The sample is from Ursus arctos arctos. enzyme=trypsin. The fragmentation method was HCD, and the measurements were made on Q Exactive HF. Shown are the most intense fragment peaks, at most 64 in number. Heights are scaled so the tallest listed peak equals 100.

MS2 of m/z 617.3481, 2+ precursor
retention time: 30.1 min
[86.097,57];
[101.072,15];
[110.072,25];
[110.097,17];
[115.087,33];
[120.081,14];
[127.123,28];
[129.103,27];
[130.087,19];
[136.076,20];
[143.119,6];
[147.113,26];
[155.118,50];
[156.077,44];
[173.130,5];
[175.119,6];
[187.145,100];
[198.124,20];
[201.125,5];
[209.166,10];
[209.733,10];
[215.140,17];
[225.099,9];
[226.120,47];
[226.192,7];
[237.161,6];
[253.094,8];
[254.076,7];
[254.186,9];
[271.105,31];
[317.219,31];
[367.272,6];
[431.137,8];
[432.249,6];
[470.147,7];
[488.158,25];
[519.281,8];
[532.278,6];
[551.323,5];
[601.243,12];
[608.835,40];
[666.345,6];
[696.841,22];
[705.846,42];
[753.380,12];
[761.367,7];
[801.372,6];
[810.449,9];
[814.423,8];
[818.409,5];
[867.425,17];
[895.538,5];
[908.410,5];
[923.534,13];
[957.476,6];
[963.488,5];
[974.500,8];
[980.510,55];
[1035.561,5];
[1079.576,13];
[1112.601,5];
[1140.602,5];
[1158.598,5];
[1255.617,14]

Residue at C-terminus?
The residue is lysine (K).

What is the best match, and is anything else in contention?
[Delta:H(2)C(2)]-KVLNSFSDGLK (prob. 0.90)

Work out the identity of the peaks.
immonium L/I 86.097 | y9 980.510 | b1 155.118 | parent-NH3++ 608.835 | y3 317.219 | a1 127.123 | y1-H2O 129.103 | y1 147.113 | y1-NH3 130.087 | y8 867.425 | immonium F 120.081 | y10 1079.576 | y7 753.380 | b2 254.186 | y5 519.281 | b9 974.500 | a2 226.192 | y6 666.345 | b9-NH3 957.476 | y4 432.249 | b2-NH3 237.161 | b3 367.272 | b5-NH3 551.323 | y9-NH3 963.488

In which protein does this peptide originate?
Hemoglobin subunit beta (HBB, P68011, Ursus maritimus), residues 66 to 76 (other genes whose proteins hold it: 3).

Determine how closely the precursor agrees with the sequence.
The computed m/z is 617.3455; the error is therefore +4.2 ppm.

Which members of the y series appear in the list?
y1, y3, y4, y5, y6, y7, y8, y9 and y10.